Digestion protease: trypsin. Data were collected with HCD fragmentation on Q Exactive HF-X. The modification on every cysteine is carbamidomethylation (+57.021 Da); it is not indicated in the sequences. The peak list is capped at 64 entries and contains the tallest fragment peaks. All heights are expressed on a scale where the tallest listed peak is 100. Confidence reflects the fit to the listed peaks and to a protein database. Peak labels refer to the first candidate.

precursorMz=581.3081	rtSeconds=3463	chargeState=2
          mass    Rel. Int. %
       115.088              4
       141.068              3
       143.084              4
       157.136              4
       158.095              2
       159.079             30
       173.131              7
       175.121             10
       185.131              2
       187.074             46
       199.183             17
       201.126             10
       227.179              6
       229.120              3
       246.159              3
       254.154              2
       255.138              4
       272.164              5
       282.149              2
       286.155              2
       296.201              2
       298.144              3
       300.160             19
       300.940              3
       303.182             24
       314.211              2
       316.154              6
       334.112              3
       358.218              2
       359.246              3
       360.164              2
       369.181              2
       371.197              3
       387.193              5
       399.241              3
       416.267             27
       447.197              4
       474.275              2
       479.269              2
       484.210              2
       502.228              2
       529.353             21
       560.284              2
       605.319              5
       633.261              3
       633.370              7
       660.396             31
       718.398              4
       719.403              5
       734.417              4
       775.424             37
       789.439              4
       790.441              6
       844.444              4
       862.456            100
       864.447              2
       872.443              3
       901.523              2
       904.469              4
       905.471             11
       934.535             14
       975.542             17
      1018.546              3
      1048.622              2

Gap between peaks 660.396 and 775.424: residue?
Here the gap is 115.028, a match for aspartate (D) with its residue mass of 115.027.

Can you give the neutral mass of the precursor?
It is 1160.602 Da, since (m/z − 1.00728) × 2 gives that value.

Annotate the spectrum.
175.12 is y1; 246.16 is y2; 303.18 is y3; 416.27 is y4; 529.35 is y5; 660.40 is y6; 775.42 is y7; 862.46 is y8; 975.54 is y9; 187.07 is b2; 300.16 is b3; 387.19 is b4; 633.26 is b6; 158.10 is y1-NH3; 286.16 is y3-NH3; 399.24 is y4-NH3; 844.44 is y8-H2O; 479.27 is y9-H2O(2+); 282.15 is b3-H2O; 369.18 is b4-H2O; 484.21 is b5-H2O; 159.08 is a2; 272.16 is a3; 157.14 is AL-CO internal; 173.13 is LS-CO internal; 185.13 is AL internal; 199.18 is IL-CO internal; 201.13 is LS internal; 227.18 is IL internal; 298.14 is LSD-H2O internal; 316.15 is LSD internal; 334.11 is SDM internal; 358.22 is MIL internal; 360.16 is DMI internal; 447.20 is LSDM internal

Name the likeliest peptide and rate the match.
DALSDMILGAR - 0.99